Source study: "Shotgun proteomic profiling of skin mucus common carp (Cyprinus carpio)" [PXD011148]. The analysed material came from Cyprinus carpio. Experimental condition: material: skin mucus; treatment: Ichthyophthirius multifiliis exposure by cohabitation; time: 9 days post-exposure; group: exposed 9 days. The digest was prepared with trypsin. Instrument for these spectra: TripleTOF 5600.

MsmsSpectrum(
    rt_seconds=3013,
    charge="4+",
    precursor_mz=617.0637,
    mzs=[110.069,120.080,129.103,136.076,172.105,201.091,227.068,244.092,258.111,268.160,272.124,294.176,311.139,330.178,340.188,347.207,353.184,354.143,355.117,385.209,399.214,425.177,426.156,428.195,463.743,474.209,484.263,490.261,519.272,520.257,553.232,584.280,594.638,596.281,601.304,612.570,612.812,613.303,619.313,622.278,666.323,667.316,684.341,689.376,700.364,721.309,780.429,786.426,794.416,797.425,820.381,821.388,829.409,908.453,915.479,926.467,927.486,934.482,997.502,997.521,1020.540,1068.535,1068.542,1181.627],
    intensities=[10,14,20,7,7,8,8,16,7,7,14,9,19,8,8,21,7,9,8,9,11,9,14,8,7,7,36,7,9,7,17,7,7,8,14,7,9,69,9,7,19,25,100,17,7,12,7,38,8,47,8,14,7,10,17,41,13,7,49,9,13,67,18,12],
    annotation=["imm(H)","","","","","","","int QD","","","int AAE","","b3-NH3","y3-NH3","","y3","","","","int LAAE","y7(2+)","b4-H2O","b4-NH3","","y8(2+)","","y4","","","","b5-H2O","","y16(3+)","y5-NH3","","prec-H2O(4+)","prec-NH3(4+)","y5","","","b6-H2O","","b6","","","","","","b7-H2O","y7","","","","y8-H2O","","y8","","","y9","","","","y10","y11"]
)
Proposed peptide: QAQDQLKSQEQLAAELAEHTAR 90%
Modifications: none; Chemical formula: C102H169N33O38; Monoisotopic mass: 2464.2306 Da; Bonds covered: 9 of 21; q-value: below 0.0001; Residues whose order the peaks leave open: Q1-L6, K7-Q11, L16-A17, T20-R22